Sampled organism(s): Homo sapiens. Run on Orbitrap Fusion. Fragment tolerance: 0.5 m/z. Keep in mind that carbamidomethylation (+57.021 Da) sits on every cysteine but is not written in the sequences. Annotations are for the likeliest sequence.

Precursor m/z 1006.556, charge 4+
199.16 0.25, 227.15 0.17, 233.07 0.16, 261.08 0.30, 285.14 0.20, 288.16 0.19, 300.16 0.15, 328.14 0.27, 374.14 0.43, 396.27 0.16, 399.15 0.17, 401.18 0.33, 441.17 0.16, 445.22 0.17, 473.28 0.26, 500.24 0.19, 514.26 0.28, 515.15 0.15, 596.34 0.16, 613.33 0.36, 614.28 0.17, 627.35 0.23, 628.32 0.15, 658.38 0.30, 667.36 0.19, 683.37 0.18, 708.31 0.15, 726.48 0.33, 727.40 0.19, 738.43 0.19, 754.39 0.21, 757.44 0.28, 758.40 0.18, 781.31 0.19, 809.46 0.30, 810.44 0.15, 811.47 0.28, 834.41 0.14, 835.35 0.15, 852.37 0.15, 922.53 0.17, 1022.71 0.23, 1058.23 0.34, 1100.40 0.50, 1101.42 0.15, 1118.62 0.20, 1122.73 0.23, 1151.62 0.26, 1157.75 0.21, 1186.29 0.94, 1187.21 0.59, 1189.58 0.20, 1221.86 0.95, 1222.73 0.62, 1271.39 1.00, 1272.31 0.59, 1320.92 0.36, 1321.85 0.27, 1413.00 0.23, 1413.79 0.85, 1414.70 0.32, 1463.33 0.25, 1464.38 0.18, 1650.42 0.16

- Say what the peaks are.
  - y6, 754.39
- y7, 811.47
- y10, 1118.62
- y11, 1189.58
- y13, 1413.79
- y18(2+), 1022.71
- y19(2+), 1058.23
- y21(2+), 1157.75
- y22(2+), 1186.29
- y23(2+), 1221.86
- y24(2+), 1271.39
- y25(2+), 1320.92
- b2, 227.15
- b3, 328.14
- b5, 514.26
- b6, 627.35
- b7, 726.48
- y3-17, 399.15
- a2, 199.16
- a3, 300.16
- b7 M+1, 727.40
- y13 M+1, 1414.70

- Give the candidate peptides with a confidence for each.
  ILTDALVPYLVGQVVAGAQALQLFESHAGHLGPQLFNK(+8) (0.99)